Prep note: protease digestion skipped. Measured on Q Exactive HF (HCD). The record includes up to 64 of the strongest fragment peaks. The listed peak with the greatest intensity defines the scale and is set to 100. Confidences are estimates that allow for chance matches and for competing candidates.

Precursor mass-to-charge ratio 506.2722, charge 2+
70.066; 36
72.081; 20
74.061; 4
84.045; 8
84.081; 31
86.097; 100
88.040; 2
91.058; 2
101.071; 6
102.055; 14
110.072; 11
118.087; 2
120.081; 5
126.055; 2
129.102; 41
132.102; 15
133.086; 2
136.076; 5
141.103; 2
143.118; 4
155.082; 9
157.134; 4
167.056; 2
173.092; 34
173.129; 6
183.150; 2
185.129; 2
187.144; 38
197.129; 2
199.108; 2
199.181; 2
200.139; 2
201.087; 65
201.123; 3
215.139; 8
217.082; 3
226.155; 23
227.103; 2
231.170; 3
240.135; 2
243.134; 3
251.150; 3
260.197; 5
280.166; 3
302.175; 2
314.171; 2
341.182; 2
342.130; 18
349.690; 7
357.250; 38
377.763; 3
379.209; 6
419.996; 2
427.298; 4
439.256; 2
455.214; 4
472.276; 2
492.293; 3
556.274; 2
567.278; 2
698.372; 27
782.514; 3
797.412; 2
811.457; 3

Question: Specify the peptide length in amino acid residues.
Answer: Residues: 9.

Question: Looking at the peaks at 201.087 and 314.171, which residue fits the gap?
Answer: The gap is 113.084, which matches leucine or isoleucine (L/I), residue mass 113.084.

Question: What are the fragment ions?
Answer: y(1) +L at 132.102, y(2) +K at 260.197, y(3) +P at 357.250, y(4) +D at 472.276, y(6) +PE at 698.372, y(6)(2+) at 349.690, y(7) +I at 811.457, b(2) +AE at 201.087, b(3) +I at 314.171, a(2) at 173.092, internal-PE-28 at 199.108, internal-EI-28 at 215.139, internal-PK at 226.155, internal-PE at 227.103, internal-EI at 243.134, internal-DPK at 341.182, internal-PED at 342.130, internal-IPED at 455.214, internal-PEDPK at 567.278, imm(P) at 70.066, imm(E-18) at 84.045, imm(K-17) at 84.081, imm(L/I) at 86.097, imm(D) at 88.040, imm(E) at 102.055

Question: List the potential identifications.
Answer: AEIPEDPKL, confident

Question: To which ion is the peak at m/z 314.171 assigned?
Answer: You are looking at b(3) at m/z 314.171, which corresponds to the first 3 residues (AEI), charge 1+.

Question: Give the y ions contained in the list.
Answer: y1, y2, y3, y4, y6 and y7.

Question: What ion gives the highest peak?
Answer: Ion imm(L/I) is the peak at m/z 86.097: the immonium ion of leucine or isoleucine.